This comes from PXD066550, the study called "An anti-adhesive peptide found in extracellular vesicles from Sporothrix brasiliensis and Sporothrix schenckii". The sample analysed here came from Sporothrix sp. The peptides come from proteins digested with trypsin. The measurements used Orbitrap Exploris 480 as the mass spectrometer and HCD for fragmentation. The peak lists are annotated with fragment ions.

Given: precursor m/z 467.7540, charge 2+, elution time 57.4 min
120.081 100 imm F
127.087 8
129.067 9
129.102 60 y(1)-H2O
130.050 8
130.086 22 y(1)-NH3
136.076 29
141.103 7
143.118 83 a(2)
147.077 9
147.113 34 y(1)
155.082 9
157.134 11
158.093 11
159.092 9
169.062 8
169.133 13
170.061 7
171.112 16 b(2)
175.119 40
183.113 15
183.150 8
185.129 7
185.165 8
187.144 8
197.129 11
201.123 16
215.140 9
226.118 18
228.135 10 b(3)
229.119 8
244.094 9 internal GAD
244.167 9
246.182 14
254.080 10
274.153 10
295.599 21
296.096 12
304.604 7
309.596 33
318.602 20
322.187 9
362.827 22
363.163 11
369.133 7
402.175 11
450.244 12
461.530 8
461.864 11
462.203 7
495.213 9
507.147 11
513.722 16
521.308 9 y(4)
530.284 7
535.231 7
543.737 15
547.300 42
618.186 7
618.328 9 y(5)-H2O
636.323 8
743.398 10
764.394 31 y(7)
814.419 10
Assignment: GLGADLNFK (prob. 0.98)
Formula: C42H67N11O13
Monoisotopic mass: 933.4920 Da
Bonds covered: 4 of 8
Observed mass: 933.493 Da